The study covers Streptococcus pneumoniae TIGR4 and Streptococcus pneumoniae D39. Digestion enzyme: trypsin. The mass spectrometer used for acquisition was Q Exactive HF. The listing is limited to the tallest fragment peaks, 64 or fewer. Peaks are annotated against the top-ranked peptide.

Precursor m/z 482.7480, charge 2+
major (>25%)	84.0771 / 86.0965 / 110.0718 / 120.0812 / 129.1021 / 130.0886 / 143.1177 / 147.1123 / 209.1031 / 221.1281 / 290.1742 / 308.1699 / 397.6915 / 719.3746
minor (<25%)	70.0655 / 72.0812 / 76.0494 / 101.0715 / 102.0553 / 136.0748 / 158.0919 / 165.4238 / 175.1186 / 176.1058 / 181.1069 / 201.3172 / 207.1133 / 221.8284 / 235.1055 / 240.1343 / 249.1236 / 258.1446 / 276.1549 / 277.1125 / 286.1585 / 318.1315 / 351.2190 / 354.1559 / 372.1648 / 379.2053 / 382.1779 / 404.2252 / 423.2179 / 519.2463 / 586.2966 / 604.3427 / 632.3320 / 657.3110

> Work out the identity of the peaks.
86.10 (imm(L/I)) | 102.06 (imm(E)) | 110.07 (imm(H)) | 120.08 (imm(F)) | 129.10 (y1-H2O) | 130.09 (y1-NH3) | 136.07 (imm(Y)) | 143.12 (a2) | 147.11 (y1) | 181.11 (int HA-CO) | 207.11 (int AY-CO) | 209.10 (int HA) | 235.11 (int AY) | 258.14 (y2-H2O) | 276.15 (y2) | 308.17 (b3) | 372.16 (int HAY) | 379.21 (b4) | 397.69 (y6++) | 423.22 (y3) | 586.30 (y4) | 657.31 (y5)

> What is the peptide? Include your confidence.
#1 GLHAYFEK [99%]

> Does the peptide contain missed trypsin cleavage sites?
No site was missed.

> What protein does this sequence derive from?
Aminopeptidase (pepN, A0A0H2ZN13, Streptococcus pneumoniae), residues 401 to 408.

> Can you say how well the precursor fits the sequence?
Since the calculated m/z is 482.7480, the error works out to 0.0 ppm.